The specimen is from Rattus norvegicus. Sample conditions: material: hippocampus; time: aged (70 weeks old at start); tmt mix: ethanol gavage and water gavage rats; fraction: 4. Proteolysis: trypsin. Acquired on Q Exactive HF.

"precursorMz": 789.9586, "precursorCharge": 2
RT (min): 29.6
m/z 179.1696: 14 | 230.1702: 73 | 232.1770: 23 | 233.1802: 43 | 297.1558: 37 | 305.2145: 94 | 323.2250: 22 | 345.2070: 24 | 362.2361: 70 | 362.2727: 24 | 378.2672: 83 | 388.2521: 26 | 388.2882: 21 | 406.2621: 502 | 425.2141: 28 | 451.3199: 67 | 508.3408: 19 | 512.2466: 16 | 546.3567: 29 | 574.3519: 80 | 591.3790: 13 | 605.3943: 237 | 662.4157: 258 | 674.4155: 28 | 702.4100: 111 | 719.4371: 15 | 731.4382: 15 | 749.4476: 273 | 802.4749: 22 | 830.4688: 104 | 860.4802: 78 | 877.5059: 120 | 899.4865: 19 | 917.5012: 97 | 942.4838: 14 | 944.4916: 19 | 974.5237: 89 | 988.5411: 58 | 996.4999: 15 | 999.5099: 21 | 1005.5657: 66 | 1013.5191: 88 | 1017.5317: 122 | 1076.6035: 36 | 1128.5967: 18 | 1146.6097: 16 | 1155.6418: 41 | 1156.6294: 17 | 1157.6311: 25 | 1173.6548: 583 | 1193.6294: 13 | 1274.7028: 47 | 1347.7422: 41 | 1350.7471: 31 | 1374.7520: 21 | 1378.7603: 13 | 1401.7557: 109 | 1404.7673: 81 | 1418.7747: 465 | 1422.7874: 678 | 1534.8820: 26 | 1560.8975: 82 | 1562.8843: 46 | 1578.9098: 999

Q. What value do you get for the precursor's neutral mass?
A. 1577.903 Da, found by subtracting 1.00728 from the m/z and multiplying the difference by 2.

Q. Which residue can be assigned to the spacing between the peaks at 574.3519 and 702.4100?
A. A difference of 128.0581 is observed; it matches glutamine (Q), residue mass 128.0586.

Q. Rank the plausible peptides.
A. [+304.2071]-TPAQQSGPGK[+304.2071] (prob. 99%)

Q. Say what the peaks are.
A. {"451.3199": "y1", "508.3408": "y2", "605.3943": "y3", "662.4157": "y4", "749.4476": "y5", "877.5059": "y6", "1005.5657": "y7", "1076.6035": "y8", "1173.6548": "y9", "406.2621": "b1", "574.3519": "b3", "702.4100": "b4", "830.4688": "b5", "917.5012": "b6", "974.5237": "b7", "1128.5967": "b9", "731.4382": "y5-H2O", "860.4802": "y6-NH3", "988.5411": "y7-NH3", "1155.6418": "y9-H2O", "1156.6294": "y9-NH3", "899.4865": "b6-H2O", "378.2672": "a1", "546.3567": "a3", "674.4155": "a4", "802.4749": "a5", "1578.9098": "precursor", "297.1558": "int. PAQ", "425.2141": "int. PAQQ", "512.2466": "int. PAQQS", "305.2145": "cleaved tag"}

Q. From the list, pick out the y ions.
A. y1, y2, y3, y4, y5, y6, y7, y8 and y9.

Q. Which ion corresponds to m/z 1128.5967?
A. The peak at m/z 1128.5967 is b9: the first 9 residues (TPAQQSGPG), charge 1+.

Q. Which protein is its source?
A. Protein piccolo (Pclo, Q9JKS6), residues 375 to 384.

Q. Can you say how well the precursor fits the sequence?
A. From the calculated m/z, 789.9584, an error of +0.3 ppm follows.